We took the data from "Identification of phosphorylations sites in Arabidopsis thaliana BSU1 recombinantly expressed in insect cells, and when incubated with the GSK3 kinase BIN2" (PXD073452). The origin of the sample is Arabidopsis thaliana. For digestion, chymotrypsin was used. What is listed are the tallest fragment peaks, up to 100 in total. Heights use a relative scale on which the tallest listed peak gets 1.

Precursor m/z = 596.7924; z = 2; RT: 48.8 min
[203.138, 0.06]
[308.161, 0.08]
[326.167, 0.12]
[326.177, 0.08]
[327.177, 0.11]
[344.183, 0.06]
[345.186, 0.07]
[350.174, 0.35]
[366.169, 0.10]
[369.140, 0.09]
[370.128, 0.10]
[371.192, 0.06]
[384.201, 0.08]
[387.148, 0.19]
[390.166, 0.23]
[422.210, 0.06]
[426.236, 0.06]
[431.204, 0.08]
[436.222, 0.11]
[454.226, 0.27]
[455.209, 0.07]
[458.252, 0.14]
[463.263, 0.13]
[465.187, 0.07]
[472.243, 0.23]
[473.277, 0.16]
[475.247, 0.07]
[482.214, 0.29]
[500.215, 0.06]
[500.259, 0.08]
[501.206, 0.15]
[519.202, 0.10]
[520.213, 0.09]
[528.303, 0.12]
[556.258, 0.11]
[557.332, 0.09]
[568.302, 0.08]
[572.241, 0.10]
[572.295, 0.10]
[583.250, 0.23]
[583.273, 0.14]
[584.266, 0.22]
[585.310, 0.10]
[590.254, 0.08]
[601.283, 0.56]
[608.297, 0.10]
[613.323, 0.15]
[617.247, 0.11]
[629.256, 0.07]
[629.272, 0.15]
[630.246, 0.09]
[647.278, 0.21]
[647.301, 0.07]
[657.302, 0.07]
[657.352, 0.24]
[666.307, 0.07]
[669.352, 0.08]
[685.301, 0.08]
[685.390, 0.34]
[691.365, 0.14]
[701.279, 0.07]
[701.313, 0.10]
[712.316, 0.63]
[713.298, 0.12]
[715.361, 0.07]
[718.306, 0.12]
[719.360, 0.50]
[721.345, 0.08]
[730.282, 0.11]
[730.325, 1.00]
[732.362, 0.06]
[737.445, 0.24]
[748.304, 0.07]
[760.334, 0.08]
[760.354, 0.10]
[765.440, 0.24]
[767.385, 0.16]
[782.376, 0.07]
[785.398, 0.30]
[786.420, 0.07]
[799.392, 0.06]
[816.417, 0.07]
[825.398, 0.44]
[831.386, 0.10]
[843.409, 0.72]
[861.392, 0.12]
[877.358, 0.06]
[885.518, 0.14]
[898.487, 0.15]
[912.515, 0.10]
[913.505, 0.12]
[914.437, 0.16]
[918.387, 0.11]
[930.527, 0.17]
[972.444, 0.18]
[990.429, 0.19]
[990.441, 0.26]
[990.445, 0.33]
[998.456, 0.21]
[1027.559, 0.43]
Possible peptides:
1. ETLQEELM(ox)AL, near certain, 99%
Mods: oxidation on M8
Theoretical neutral mass: 1191.5693 Da
Precursor mass error: +0.8 ppm
Matched intensity: 37%
Backbone bonds with an ion: 6 of 9
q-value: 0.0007
From protein: Keratin, type I cytoskeletal 9 (KRT9, P35527)
Position in protein: 279-288
Fragment ions: {"y2": 203.138, "b3-H2O": 326.167, "b3": 344.183, "y3": 350.174, "int LQE": 371.192, "int ELM(ox)": 390.166, "b4-H2O": 454.226, "b4-NH3": 455.209, "y4": 463.263, "b4": 472.243, "y5-CH4SO": 528.303, "b5-H2O": 583.273, "b5": 601.283, "b6-H2O": 712.316, "b6-NH3": 713.298, "y6": 721.345, "b6": 730.325, "b7-H2O": 825.398, "y7-H2O": 831.386, "b7": 843.409, "y8-CH4SO": 898.487, "b8": 990.445}